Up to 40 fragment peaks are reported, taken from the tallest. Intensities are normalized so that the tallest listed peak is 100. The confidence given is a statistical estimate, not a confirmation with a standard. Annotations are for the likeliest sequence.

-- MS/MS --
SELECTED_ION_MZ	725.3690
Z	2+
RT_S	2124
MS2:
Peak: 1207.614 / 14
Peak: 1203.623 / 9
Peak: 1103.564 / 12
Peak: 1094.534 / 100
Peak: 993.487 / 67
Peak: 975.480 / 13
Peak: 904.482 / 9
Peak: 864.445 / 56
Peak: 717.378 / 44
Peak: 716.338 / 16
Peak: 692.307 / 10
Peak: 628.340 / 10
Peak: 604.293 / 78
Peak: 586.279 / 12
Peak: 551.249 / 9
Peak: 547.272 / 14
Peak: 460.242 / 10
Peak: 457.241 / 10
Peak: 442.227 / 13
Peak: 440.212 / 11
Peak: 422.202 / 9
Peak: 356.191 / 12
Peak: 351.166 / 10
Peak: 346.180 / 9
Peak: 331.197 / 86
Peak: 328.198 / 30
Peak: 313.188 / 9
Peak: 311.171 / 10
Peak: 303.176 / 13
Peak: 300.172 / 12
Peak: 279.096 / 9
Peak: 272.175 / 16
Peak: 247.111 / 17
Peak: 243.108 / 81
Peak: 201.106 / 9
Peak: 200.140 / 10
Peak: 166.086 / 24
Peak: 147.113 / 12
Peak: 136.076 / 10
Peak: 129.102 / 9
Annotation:
mz,ion
147.113,y1
331.197,y3
460.242,y4
547.272,y5
604.293,y6
717.378,y7
864.445,y8
993.487,y9
1094.534,y10
1207.614,y11
243.108,b2
356.191,b3
457.241,b4
586.279,b5
129.102,y1-18
313.188,y3-18
442.227,y4-18
975.480,y9-18
440.212,b4-17
328.198,a3
Peptide: QNLTEFIGSEPSK (high, 90%)
Chemical formula: C63H100N16O23; Calculated monoisotopic mass: 1448.7147 Da; Explained intensity: 75%; Cleavages seen: 10 of 12; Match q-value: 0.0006; Measured neutral mass: 1448.723 Da; Peptide ends: one end was not made by the enzyme; Stretches of unproven order: Q1-N2, P11-S12

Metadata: Sample details: run type: standard; material: synthetic tryptic peptide pool. Fragmentation by HCD; spectra measured on Orbitrap Fusion ETD. No biological sample was used; the peptides were synthesised.